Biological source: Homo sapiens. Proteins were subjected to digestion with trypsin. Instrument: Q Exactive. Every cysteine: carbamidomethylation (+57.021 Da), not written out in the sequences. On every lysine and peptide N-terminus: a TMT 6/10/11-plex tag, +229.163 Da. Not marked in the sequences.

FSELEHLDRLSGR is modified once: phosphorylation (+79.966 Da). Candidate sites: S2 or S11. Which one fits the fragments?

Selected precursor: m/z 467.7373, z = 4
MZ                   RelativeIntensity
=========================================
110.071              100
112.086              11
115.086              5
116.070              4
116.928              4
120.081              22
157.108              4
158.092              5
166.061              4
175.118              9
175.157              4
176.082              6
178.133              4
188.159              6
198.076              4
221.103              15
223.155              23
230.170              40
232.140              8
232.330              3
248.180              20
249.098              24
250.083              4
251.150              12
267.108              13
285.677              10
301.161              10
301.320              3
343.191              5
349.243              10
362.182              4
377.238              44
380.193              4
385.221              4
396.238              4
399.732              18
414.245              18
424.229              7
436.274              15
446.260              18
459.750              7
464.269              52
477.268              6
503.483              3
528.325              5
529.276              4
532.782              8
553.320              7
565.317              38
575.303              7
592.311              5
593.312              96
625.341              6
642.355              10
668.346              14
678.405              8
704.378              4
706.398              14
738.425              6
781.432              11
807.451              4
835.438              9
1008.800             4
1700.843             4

There is a fit between b2 at 464.269, b3 at 593.312 and b4 at 706.398 and S11, and none between b2 at 464.269, b3 at 593.312 and b4 at 706.398 and S2. site: S11 | peptide: FSELEHLDRLS(+79.97)GR.

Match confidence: confident
Interpreted peaks: 110.071 -> immonium H; 112.086 -> immonium R-NH3; 120.081 -> immonium F; 157.108 -> y1-H2O; 158.092 -> y1-NH3; 175.118 -> y1; 223.155 -> internal HL-CO; 230.170 -> cleaved tag; 232.140 -> y2; 249.098 -> internal EH-H2O; 251.150 -> internal HL; 267.108 -> internal EH; 285.677 -> y5-H3PO4²⁺; 301.161 -> y3-H3PO4; 343.191 -> y6-H3PO4²⁺; 349.243 -> a1; 362.182 -> internal LEH-H2O; 377.238 -> b1; 380.193 -> internal LEH; 385.221 -> internal LDR; 399.732 -> y7-H3PO4²⁺; 414.245 -> y4-H3PO4; 436.274 -> a2; 446.260 -> b2-H2O; 464.269 -> b2; 532.782 -> y9-H3PO4²⁺; 565.317 -> a3; 575.303 -> b3-H2O; 593.312 -> b3; 678.405 -> a4; 706.398 -> b4; 835.438 -> b5